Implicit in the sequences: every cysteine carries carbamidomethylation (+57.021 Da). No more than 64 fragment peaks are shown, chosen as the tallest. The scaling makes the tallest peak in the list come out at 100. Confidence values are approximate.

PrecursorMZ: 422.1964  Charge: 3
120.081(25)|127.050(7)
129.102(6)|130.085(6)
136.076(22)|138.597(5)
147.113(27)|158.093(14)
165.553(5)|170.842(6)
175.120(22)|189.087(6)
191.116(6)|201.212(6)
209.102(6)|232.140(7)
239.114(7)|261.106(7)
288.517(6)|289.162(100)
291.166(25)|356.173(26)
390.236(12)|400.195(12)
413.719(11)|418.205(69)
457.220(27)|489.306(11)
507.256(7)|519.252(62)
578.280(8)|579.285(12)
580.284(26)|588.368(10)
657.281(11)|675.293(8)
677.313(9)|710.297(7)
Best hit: FAHTMSATEGGR (0.99)
Formula: C52H81N17O18S | Mass error: +0.6 ppm | Share of listed intensity explained: 62% | Bonds covered: 8 of 11 | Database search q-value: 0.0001 | Protein match: Late secretory pathway protein AVL9 homolog (LOC113501492, A0A7E5WE76) | Location: 527-538 | Neutral mass: 1263.567 Da | Residues whose order the peaks leave open: F1-H3, M5-S6
Fragment ions: F immonium = 120.081; y1-NH3+ = 158.093; y1+ = 175.120; a2+ = 191.116; AH internal = 209.102; y2+ = 232.140; HT internal = 239.114; y3+ = 289.162; b3+ = 356.173; y4-H2O+ = 400.195; y4+ = 418.205; b4+ = 457.220; y5+ = 519.252; b6-H2O+ = 657.281; b6+ = 675.293

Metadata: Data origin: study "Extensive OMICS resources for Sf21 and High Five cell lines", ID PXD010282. Organisms in this study: Spodoptera frugiperda and Trichoplusia ni. Experimental condition: strain: High Five; material: cells; extract: tryptic peptides, high pH reversed-phase prefractionated; method: MaxQuant Andromeda peak list, HCD FTMS. Proteolysis was carried out with trypsin. The peak lists were processed by MaxQuant, which moves fragments of known charge to their 1+ m/z.